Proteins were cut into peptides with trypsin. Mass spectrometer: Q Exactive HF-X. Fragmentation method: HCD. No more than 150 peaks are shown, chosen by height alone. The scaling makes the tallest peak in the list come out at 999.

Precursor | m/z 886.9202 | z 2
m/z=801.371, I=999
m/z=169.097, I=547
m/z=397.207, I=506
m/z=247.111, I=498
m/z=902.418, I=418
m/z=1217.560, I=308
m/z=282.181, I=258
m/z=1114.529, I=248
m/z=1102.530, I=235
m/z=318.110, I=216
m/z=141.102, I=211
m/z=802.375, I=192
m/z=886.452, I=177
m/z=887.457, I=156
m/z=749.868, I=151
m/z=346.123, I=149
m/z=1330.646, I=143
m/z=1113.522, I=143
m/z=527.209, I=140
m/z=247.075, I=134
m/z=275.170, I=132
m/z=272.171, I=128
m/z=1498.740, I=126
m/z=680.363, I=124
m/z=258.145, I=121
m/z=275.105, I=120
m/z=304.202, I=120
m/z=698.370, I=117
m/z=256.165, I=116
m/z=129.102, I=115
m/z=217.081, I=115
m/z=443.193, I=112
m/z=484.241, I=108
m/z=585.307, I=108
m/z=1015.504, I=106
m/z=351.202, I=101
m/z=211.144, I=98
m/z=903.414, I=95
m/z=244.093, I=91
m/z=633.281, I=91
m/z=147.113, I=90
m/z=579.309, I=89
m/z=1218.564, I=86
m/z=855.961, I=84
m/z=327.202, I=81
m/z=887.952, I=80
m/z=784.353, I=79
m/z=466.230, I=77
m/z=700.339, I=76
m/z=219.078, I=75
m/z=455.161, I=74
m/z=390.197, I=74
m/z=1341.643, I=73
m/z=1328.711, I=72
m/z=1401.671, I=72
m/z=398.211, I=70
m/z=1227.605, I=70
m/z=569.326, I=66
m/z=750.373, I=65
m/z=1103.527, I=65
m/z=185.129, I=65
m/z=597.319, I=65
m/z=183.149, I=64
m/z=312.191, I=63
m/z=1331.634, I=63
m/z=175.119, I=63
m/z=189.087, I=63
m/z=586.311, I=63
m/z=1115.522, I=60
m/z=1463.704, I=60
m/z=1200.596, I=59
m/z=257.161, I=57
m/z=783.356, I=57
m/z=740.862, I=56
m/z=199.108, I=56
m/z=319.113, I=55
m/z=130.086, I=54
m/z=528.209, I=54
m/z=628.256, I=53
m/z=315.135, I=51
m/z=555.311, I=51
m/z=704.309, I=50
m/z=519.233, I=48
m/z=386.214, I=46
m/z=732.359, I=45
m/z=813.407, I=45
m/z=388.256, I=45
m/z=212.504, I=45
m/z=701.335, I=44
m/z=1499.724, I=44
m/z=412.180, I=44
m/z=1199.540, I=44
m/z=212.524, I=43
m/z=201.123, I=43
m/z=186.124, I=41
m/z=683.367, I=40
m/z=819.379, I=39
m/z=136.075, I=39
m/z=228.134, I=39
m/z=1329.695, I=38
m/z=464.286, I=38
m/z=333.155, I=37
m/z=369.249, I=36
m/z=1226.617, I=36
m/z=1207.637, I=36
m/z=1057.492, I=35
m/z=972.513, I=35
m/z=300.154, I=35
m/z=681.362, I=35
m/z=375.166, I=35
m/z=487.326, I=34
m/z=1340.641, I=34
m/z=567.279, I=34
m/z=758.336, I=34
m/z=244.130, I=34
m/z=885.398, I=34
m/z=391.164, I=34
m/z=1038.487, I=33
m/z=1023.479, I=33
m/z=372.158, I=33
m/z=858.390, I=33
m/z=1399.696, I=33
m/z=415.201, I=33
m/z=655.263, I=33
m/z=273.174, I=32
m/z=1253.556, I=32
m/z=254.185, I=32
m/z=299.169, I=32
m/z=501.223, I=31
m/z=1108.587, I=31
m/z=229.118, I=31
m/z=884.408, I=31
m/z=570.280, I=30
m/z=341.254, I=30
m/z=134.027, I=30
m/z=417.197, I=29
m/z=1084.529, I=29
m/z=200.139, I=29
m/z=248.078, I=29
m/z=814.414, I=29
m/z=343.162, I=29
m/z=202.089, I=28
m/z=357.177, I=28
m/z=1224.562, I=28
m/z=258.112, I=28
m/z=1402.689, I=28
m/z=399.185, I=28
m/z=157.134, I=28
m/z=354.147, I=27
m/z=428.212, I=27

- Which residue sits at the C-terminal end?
  K (lysine).

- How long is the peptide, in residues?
  It contains 16 residues.

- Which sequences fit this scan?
  C(+58.01)IPALDSLTPANEDQK
Assignment confidence: 99%

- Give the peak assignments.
  * 129.102 = y1-H2O
* 130.086 = y1-NH3
* 134.027 = a1
* 147.113 = y1
* 247.111 = a2
* 257.161 = y2-H2O
* 258.145 = y2-NH3
* 275.105 = b2
* 275.170 = y2
* 282.181 = internal IPA
* 300.154 = internal ALD
* 312.191 = internal LTP
* 354.147 = b3-H2O
* 372.158 = b3
* 390.197 = y3
* 397.207 = internal PALD
* 398.211 = internal PALD M+1
* 412.180 = internal PANE
* 415.201 = a4
* 417.197 = internal DSLT
* 443.193 = b4
* 484.241 = internal PALDS
* 501.223 = y4-H2O
* 519.233 = y4
* 527.209 = internal PANED
* 528.209 = internal PANED M+1
* 597.319 = internal PALDSL
* 633.281 = y5
* 655.263 = internal PANEDQ
* 704.309 = y6
* 740.862 = y14-H2O^2+
* 749.868 = y14^2+
* 750.373 = y14^2+ M+1
* 758.336 = b7
* 783.356 = y7-H2O
* 784.353 = y7-NH3
* 801.371 = y7
* 802.375 = y7 M+1
* 884.408 = y8-H2O
* 902.418 = y8
* 903.414 = y8 M+1
* 1015.504 = y9
* 1084.529 = y10-H2O
* 1102.530 = y10
* 1103.527 = y10 M+1
* 1199.540 = y11-H2O
* 1217.560 = y11
* 1218.564 = y11 M+1
* 1330.646 = y12
* 1401.671 = y13
* 1498.740 = y14

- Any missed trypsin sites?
  No missed sites.

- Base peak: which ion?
  You are looking at y7 at m/z 801.371, which corresponds to the last 7 residues (PANEDQK), charge 1+.